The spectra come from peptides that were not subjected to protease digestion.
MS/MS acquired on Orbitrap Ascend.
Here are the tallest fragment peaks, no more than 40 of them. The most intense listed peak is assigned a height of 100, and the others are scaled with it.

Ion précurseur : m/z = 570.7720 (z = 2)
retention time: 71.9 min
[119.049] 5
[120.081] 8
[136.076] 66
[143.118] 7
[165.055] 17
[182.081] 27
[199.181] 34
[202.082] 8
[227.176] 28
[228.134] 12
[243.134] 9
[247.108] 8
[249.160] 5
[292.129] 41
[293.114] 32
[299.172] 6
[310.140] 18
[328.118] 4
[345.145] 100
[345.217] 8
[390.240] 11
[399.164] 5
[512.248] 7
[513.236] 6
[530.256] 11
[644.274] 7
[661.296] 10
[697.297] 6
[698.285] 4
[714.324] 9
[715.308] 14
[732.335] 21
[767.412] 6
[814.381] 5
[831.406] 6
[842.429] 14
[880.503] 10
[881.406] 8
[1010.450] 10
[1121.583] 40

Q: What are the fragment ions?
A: 136.076 is immonium Y, 182.081 is y1+, 202.082 is b2+, 292.129 is y2-H2O+, 293.114 is y2-NH3+, 299.172 is int AVQ, 310.140 is y2+, 399.164 is b4-H2O+, 512.248 is b5-H2O+, 513.236 is b5-NH3+, 530.256 is b5+, 644.274 is b6-NH3+, 661.296 is b6+, 714.324 is b7-H2O+, 715.308 is b7-NH3+, 732.335 is b7+, 814.381 is b8-NH3+, 831.406 is b8+

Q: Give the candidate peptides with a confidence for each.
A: SNSQLMAVQY, probability 0.99

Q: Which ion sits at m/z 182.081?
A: For m/z 182.081, the assignment is y1+: the last residue (Y), charge 1+.